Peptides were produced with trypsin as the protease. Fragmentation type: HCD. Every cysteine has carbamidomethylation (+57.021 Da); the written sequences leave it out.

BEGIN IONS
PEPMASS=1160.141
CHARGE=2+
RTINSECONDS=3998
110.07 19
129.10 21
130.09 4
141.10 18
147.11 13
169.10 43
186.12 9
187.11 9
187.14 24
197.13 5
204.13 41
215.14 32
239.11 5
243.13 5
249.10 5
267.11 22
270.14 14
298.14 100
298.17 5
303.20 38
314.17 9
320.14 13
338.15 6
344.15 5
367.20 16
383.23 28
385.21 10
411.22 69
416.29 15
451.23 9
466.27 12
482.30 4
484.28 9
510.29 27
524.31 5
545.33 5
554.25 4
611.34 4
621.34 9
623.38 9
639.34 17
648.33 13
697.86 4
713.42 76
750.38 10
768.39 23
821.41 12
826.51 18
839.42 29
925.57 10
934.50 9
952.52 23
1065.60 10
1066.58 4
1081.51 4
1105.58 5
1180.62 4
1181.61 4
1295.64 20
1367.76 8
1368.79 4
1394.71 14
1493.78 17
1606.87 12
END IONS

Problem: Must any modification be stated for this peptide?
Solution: No, none.

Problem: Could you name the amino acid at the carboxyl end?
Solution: K = lysine.

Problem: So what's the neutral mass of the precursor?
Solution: First m/z − 1.00728, then × 2: 2318.267 Da.

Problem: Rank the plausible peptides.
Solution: TLTSVHEAILDDVVLPAEIVGK (prob. 0.99)

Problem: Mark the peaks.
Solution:
  147.11 y1
  204.13 y2
  303.20 y3
  416.29 y4
  545.33 y5
  713.42 y7
  826.51 y8
  925.57 y9
  1367.76 y13
  215.14 b2
  639.34 b6
  768.39 b7
  839.42 b8
  952.52 b9
  1065.60 b10
  1180.62 b11
  1295.64 b12
  648.33 b12^2
  1394.71 b13
  697.86 b13^2
  1493.78 b14
  1606.87 b15
  129.10 y1-18
  130.09 y1-17
  186.12 y2-18
  187.11 y2-17
  197.13 b2-18
  298.17 b3-18
  385.21 b4-18
  484.28 b5-18
  621.34 b6-18
  750.38 b7-18
  821.41 b8-18
  934.50 b9-18
  187.14 a2
  141.10 int(PA-28)
  169.10 int(PA)
  239.11 int(HE-28)
  243.13 int(EI)
  249.10 int(HE-18)
  267.11 int(HE)
  298.14 int(PAE)
  314.17 int(EAI)
  320.14 int(HEA-18)
  338.15 int(HEA)
  344.15 int(LDD)
  411.22 int(LPAE)
  451.23 int(HEAI)
  510.29 int(PAEIV)
  110.07 imm. H

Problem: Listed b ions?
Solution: b2, b6, b7, b8, b9, b10, b11, b12, b13, b14 and b15.

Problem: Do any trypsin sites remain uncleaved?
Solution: Zero missed sites.